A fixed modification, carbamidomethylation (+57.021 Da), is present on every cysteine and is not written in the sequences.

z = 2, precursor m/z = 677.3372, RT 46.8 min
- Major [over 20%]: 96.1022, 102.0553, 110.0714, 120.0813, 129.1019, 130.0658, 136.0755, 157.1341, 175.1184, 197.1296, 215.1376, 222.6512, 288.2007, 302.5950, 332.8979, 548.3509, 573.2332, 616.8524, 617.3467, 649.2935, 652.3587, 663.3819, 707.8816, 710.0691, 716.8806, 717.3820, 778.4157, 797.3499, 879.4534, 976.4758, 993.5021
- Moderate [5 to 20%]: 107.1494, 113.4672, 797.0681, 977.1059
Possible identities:
  TGTTNTDDFLIR [almost certain]
Mods: none; Elemental formula: C57H92N16O22; Explained intensity: 28%; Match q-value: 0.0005; Neutral mass: 1352.660 Da; Residues the ladder does not order: T1-T4, F9-L10
Fragment assignments:
m/z 175.12: y1
m/z 288.20: y2
m/z 548.35: y4
m/z 663.38: y5
m/z 778.42: y6
m/z 879.45: y7
m/z 993.50: y8
m/z 976.48: y8-NH3
m/z 120.08: immonium F

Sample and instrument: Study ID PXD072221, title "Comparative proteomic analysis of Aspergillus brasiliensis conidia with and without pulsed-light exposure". The biological material was derived from Aspergillus brasiliensis CBS 101740. Proteins briefly migrated in SDS-PAGE, excised as a single band, cysteines alkylated, trypsin digested; label-free LC-MS/MS on a Q Exactive HF. Sample conditions: strain: CBS 101740; material: conidia; treatment: untreated control; dose: 0 J/cm2. The peptides come from proteins digested with trypsin. MS used: Q Exactive HF.